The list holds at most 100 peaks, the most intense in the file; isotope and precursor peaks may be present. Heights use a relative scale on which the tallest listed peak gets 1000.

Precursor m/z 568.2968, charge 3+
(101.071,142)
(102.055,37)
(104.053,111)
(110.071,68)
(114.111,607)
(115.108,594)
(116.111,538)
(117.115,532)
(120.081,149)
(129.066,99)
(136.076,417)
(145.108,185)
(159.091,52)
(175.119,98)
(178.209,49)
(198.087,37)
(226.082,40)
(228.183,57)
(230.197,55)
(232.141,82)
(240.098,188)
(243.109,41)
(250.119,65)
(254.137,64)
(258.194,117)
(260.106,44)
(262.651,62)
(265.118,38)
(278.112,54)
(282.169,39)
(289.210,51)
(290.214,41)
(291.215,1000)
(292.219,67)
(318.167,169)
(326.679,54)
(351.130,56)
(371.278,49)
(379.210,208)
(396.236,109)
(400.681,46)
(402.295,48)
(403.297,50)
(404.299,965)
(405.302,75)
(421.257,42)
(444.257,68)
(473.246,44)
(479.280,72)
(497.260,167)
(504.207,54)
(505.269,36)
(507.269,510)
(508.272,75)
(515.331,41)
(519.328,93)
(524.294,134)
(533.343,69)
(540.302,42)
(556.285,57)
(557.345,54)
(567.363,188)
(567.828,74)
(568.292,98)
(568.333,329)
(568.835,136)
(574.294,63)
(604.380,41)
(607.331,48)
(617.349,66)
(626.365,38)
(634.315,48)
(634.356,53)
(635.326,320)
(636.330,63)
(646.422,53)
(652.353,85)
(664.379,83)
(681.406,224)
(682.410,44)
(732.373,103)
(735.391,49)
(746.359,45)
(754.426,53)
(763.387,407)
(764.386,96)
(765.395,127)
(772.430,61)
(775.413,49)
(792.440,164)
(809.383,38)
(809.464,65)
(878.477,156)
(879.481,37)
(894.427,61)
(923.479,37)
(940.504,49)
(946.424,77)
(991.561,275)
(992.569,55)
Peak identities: 291.215: y1, 404.299: y2, 114.111: tag reporter, 115.108: tag reporter, 116.111: tag reporter, 117.115: tag reporter, 507.269: b3, 136.076: Imm-Y, 763.387: b5, 635.326: b4, 681.406: y4, 379.210: b2, 145.108: cleaved tag, 792.440: y5-17, 120.081: Imm-F, 101.071: Imm-Q, 104.053: Imm-M, 764.386: b5 iso1, 664.379: y4-17, 232.141: b1, 508.272: b3 iso1, 405.302: y2 iso1, 292.219: y1 iso1, 250.119: internal-NY-28, 809.464: y5, 636.330: b4 iso1, 894.427: b6, 278.112: internal-NY, 735.391: a5, 940.504: y6, 607.331: a4, 746.359: b5-17, 682.410: y4 iso1, 260.106: internal-QM, 243.109: internal-QN, 923.479: y6-17
Match: [iTRAQ4plex]-SFQQQMQNYLK[iTRAQ4plex], secure, 98%
PTMs: an iTRAQ 4-plex tag on the N-terminus and an iTRAQ 4-plex tag on K11; Formula: C70[13C]6H119N19[15N]2O21S; Intensity explained: 62%; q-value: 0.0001; Protein: CD63 antigen (Cd63, P41731); Taxon: Mus musculus; Precursor neutral mass: 1701.869 Da; Residues the ladder does not order: N8-Y9

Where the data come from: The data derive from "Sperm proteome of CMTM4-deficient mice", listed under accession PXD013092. Sample from Mus musculus. The sample: material: sperm; itraq mix: Cmtm4 knockout and wild type. Proteins were proteolysed with trypsin. Data acquired on Q Exactive.